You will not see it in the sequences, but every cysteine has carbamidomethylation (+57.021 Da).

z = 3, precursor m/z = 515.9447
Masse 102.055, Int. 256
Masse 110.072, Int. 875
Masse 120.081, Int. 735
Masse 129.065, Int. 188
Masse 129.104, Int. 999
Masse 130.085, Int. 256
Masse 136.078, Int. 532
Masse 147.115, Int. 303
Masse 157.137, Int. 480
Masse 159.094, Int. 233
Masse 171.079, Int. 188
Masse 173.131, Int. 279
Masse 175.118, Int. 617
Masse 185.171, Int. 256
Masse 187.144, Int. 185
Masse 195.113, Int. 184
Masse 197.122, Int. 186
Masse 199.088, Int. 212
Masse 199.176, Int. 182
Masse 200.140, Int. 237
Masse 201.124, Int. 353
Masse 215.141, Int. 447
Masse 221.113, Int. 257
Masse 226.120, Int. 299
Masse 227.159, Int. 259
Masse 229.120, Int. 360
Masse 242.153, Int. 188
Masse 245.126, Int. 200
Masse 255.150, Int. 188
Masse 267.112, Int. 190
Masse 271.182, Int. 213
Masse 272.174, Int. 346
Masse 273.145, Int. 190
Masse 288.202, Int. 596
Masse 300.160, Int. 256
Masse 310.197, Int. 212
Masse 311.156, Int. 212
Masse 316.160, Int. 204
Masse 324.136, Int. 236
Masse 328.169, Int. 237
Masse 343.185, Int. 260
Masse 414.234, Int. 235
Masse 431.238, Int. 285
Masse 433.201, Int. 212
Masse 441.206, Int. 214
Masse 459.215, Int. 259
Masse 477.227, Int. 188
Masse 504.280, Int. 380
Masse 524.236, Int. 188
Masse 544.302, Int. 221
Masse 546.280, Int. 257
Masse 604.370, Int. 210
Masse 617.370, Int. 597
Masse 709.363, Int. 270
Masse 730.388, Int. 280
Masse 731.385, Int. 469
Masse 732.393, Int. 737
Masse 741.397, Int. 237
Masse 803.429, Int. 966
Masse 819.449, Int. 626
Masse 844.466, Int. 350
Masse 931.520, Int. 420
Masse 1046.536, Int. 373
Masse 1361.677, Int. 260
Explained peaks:
- immonium E, 102.055
- a2, 157.137
- y1, 175.118
- y2, 288.202
- b3, 300.160
- y4, 504.280
- y5, 617.370
- y6, 732.393
- y7, 803.429
- y8, 931.520
- y9, 1046.536
- y12, 1361.677
Proposed sequence: ALDSLDKADISEIR
Match probability: 99%
Also possible: none close
Precursor error: +5.0 ppm | Share of listed intensity explained: 28% | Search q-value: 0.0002 | Organism: Oryctolagus cuniculus | Observed mass: 1544.812 Da | Residues the ladder does not order: A1-L2, S4-L5, S11-E12

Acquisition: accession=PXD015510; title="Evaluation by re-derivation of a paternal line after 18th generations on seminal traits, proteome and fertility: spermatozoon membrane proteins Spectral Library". Species: Oryctolagus cuniculus cuniculus. Sample details: strain: paternal line R; material: spermatozoa. Digestion of the proteins employed trypsin. Instrument: TripleTOF 5600.